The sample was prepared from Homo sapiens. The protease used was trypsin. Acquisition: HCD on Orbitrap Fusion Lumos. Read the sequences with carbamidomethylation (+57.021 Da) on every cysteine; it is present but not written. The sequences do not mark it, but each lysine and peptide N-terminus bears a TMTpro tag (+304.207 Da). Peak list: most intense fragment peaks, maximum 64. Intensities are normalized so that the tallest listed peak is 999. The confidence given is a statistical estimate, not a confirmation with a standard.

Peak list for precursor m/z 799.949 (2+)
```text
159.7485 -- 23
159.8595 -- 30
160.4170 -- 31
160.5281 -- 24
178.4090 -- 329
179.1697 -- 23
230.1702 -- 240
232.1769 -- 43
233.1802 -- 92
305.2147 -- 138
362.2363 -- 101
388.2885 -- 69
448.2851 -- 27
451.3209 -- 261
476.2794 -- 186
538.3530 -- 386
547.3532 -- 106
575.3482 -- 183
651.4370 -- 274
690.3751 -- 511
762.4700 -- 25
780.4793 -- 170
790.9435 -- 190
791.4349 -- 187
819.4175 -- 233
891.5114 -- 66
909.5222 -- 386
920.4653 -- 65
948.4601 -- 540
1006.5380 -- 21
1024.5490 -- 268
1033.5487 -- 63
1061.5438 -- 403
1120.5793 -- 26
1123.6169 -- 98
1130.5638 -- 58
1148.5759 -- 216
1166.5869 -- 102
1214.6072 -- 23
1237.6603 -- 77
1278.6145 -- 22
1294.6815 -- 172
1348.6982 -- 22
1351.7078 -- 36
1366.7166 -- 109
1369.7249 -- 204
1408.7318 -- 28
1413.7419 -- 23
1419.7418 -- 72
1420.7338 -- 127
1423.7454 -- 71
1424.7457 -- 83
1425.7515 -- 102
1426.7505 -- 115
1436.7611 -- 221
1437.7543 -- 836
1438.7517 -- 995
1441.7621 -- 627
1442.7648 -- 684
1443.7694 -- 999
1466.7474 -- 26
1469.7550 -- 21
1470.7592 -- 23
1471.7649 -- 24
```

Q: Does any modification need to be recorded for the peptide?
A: No, none.

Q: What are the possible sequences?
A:
  GNVDEELSK (near certain)

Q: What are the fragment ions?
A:
mz,ion
451.3209,y1
538.3530,y2
651.4370,y3
780.4793,y4
909.5222,y5
1024.5490,y6
1123.6169,y7
1237.6603,y8
362.2363,b1
476.2794,b2
575.3482,b3
690.3751,b4
819.4175,b5
948.4601,b6
1061.5438,b7
1148.5759,b8
762.4700,y4-H2O
891.5114,y5-H2O
1006.5380,y6-H2O
1130.5638,b8-H2O
448.2851,a2
547.3532,a3
920.4653,a6
1033.5487,a7
1120.5793,a8
790.9435,prec-H2O²⁺
791.4349,prec-NH3²⁺
305.2147,cleaved tag

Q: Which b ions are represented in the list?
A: b1, b2, b3, b4, b5, b6, b7 and b8.

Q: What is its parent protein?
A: Protein phosphatase inhibitor 2 (PPP1R2, P41236), residues 34 to 42.

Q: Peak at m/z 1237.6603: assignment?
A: What appears at m/z 1237.6603 is y8, namely the last 8 residues (NVDEELSK), charge 1+.

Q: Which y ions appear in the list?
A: y1, y2, y3, y4, y5, y6, y7 and y8.